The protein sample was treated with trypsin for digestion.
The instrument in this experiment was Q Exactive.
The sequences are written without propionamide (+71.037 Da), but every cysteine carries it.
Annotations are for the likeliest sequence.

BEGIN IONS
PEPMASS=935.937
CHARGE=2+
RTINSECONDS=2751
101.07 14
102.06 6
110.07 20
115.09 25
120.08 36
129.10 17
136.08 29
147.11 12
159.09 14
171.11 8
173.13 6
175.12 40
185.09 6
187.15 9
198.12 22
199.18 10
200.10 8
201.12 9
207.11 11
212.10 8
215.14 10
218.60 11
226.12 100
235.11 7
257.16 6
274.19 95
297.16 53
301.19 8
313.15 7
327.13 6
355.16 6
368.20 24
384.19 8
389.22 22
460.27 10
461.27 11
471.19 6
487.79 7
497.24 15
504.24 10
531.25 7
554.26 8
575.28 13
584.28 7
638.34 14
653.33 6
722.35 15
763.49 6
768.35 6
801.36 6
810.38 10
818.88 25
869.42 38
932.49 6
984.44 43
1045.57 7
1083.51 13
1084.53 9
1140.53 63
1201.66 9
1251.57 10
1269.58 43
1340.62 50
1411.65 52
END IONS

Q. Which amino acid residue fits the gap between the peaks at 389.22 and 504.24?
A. They sit 115.02 apart, and that matches aspartate (D) (residue mass 115.03).

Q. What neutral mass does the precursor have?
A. 1869.859 Da; that is (m/z − 1.00728) times 2.

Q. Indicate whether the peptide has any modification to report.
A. No.

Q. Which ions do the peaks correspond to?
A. y1 at 175.12, y2 at 274.19, y3 at 389.22, y4 at 504.24, y5 at 575.28, y6 at 722.35, y7 at 869.42, y8 at 984.44, y9 at 1083.51, y10 at 1140.53, y11 at 1269.58, y12 at 1340.62, y13 at 1411.65, y15²⁺ at 818.88, b2 at 235.11, b5 at 531.25, y2-NH3 at 257.16, y11-H2O at 1251.57, y15-NH3²⁺ at 810.38, b6-H2O at 584.28, a2 at 207.11, int SP at 185.09, int PQ-CO at 198.12, int QA at 200.10, int PQ at 226.12, int PQA at 297.16, int SPQ at 313.15, int PQAA at 368.20, int SPQA at 384.19, int PQAAE at 497.24, int PQAAEG at 554.26, imm. Q at 101.07, imm. E at 102.06, imm. F at 120.08

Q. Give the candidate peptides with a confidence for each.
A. FSPQAAEGVDFFADDVR
Estimated probability: 99%

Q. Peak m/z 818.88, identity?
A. The peak at m/z 818.88 is assigned to y15²⁺, which represents the last 15 residues (PQAAEGVDFFADDVR), charge 2+.

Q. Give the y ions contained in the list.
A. y1, y2, y3, y4, y5, y6, y7, y8, y9, y10, y11, y12, y13 and y15.

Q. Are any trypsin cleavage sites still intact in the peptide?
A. Missed cleavages: none.

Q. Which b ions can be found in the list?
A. b2 and b5.